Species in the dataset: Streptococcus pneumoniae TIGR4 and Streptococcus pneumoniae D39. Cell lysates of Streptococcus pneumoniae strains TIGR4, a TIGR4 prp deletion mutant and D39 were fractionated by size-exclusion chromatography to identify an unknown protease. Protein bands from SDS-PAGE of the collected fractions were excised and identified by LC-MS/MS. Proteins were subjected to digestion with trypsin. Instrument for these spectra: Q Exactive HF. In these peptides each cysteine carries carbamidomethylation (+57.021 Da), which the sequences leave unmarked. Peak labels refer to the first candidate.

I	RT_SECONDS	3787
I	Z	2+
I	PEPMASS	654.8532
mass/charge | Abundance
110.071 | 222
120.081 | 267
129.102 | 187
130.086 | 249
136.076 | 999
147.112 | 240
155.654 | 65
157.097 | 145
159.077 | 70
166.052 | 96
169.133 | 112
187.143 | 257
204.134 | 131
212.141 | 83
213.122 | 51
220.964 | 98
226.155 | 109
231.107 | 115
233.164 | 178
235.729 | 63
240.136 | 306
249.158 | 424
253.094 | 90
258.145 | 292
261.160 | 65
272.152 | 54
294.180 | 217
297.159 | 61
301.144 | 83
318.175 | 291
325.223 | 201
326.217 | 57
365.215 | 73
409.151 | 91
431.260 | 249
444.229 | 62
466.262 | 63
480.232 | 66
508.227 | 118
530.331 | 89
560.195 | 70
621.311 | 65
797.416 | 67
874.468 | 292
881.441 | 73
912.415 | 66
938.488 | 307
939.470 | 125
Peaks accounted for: {"F immonium": 120.081, "a2": 129.102, "y1-NH3": 130.086, "y1": 147.112, "b2": 157.097, "y2": 204.134, "b3-H2O": 240.136, "b3": 258.145, "y3": 318.175, "internal-GGFM[+15.9949]": 409.151, "y4": 431.260, "y5": 530.331, "y8": 881.441, "y9": 938.488}
Best hit: VGTIGGFM[+15.9949]VINGK
Confidence in the match: very strong
Competing matches: none
Formula: C58H97N15O17S
Monoisotopic mass: 1307.6908 Da
Mass error: +0.8 ppm
Matched intensity: 38%
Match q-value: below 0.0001
Source protein: Translation initiation factor IF-2 (infB, Q04LW0)
Taxon: Streptococcus pneumoniae